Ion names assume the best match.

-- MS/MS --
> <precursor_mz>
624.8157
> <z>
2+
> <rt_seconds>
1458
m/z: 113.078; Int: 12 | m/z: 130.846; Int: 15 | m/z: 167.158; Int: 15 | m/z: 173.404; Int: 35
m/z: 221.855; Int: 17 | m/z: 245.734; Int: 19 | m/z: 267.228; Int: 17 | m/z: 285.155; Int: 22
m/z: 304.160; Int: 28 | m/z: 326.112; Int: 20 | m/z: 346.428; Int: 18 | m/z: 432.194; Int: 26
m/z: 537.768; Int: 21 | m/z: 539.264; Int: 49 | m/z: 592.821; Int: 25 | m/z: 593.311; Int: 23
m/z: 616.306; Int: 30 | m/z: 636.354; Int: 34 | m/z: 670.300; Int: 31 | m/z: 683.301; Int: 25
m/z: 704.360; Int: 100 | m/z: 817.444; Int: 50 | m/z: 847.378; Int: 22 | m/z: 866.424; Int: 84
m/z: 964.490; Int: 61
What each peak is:
304.16 y2 +ER
704.36 y6
817.44 y7 +I
964.49 y8 +M(+15.99)
285.16 b3 +VGQ
432.19 b4 +M(+15.99)
537.77 y9-H2O++
592.82 precursor-CH4SO++
616.31 precursor-NH3++
Putative peptide: VGQM(+15.99)ISEAIER
ID confidence: likely

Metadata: Sample origin: Ferrimicrobium acidiphilum DSM 19497. The sample: strain: DSM 19497; material: cells. The proteins had been digested by trypsin. Run on Orbitrap Fusion, fragmented with HCD.